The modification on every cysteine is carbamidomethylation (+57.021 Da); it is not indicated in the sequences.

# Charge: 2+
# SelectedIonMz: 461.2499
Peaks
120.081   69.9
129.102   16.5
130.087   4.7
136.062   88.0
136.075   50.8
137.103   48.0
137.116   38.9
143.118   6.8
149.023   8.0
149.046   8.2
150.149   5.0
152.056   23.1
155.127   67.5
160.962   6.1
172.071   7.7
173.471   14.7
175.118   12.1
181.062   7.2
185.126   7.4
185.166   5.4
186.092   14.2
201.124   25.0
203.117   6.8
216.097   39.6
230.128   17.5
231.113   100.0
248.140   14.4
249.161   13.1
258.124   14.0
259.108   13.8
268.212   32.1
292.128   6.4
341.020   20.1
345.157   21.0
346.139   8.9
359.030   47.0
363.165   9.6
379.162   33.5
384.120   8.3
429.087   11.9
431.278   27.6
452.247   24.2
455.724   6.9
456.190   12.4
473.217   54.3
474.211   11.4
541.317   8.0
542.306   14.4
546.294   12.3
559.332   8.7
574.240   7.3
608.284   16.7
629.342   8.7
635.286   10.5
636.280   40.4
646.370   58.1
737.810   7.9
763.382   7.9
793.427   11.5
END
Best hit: QFSQYIK[+8.0142]
Confidence in the match: 99%
Modifications: a heavy SILAC label on K7; Bonds covered: 6 of 6; From protein: Large ribosomal subunit protein uL18 (RPL5, P46777); Protein positions: 222-228
Fragment assignments: [(120.081, "imm. F"), (136.075, "imm. Y"), (137.116, "y1-H2O"), (155.127, "y1"), (216.097, "int. SQ"), (248.140, "a2"), (258.124, "b2-H2O"), (259.108, "b2-NH3"), (268.212, "y2"), (292.128, "int. QY"), (345.157, "b3-H2O"), (346.139, "b3-NH3"), (363.165, "b3"), (379.162, "int. SQY"), (431.278, "y3"), (452.247, "precursor-H2O++"), (473.217, "b4-H2O"), (474.211, "b4-NH3"), (541.317, "y4-H2O"), (542.306, "y4-NH3"), (559.332, "y4"), (629.342, "y5-NH3"), (636.280, "b5-H2O"), (646.370, "y5"), (793.427, "y6")]

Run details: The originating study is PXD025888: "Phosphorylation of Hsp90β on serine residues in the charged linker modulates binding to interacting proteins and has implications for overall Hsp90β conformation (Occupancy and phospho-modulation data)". Sample origin: Homo sapiens. Mass spectrometer: Orbitrap Fusion.